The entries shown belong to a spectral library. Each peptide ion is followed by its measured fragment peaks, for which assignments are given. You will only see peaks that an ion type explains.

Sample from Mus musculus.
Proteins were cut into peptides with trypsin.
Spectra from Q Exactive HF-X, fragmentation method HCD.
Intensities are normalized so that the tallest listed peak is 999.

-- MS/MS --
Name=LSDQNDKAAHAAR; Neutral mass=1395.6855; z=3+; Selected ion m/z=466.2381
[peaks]
101.071, 167 "immonium Q" / 110.072, 419 "immonium H" / 173.129, 248 "a2" / 175.119, 308 "y1" / 201.125, 138 "b2"
317.191, 141 "y3" / 428.543, 206 "y12+++" / 454.254, 222 "y4" / 477.250, 213 "y9++" / 525.291, 142 "y5"
532.769, 375 "y10-NH3++" / 541.281, 361 "y10++" / 596.329, 279 "y6" / 598.793, 401 "y11++" / 642.310, 999 "y12++"
Match confidence: 99%

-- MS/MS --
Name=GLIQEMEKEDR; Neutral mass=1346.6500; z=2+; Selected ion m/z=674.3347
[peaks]
101.071, 337 "immonium Q" / 102.055, 140 "immonium E" / 143.118, 683 "a2" / 171.113, 590 "b2" / 175.120, 803 "y1"
240.098, 244 "internal-QE-H2O" / 242.150, 660 "internal-IQ" / 258.108, 353 "internal-QE" / 258.144, 172 "internal-EK" / 284.197, 292 "b3"
290.146, 481 "y2" / 419.188, 188 "y3" / 523.733, 316 "y8-H2O++" / 524.225, 613 "y8-NH3++" / 532.739, 390 "y8++"
547.285, 437 "y4" / 589.280, 933 "y9++" / 665.824, 272 "prec-NH3++" / 676.322, 355 "y5" / 807.368, 673 "y6"
936.408, 999 "y7" / 1046.452, 151 "y8-H2O" / 1047.436, 336 "y8-NH3" / 1064.468, 985 "y8" / 1177.552, 212 "y9"
Match confidence: 99%

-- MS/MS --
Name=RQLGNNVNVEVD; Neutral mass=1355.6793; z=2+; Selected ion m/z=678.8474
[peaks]
102.056, 225 "immonium E" / 134.045, 361 "y1" / 233.114, 591 "y2" / 343.161, 270 "internal-NVE" / 391.718, 327 "b7++"
440.226, 272 "b8-NH3++" / 448.738, 458 "b8++" / 489.760, 176 "b9-NH3++" / 498.273, 781 "b9++" / 554.281, 304 "b10-NH3++"
683.359, 362 "b6" / 754.431, 147 "a7" / 782.428, 713 "b7" / 896.473, 884 "b8" / 967.542, 413 "a9"
995.540, 487 "b9" / 1124.582, 999 "b10"
Match confidence: 99%